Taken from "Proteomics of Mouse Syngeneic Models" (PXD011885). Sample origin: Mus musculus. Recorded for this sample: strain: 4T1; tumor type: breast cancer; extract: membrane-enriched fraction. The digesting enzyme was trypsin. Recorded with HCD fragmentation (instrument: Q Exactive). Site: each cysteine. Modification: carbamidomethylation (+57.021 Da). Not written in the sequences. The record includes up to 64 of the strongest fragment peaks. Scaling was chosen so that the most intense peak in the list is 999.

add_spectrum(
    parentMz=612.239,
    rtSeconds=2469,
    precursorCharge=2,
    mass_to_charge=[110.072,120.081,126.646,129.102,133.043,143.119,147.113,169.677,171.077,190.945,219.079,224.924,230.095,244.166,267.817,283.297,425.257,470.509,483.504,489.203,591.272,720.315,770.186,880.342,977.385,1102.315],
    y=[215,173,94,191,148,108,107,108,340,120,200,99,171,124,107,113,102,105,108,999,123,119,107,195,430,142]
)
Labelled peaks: 591.27 y5; 720.32 y6; 880.34 y7; 489.20 y8 2+; 219.08 a2; 133.04 immonium C(cam)
Proposed peptide: DMPCEEETGR
Confidence in the match: 90%
Chemical formula: C46H74N14O21S2; Cleavages seen: 4 of 9; Taxon: Mus musculus; Order taken from the database: D1-M2, E6-R10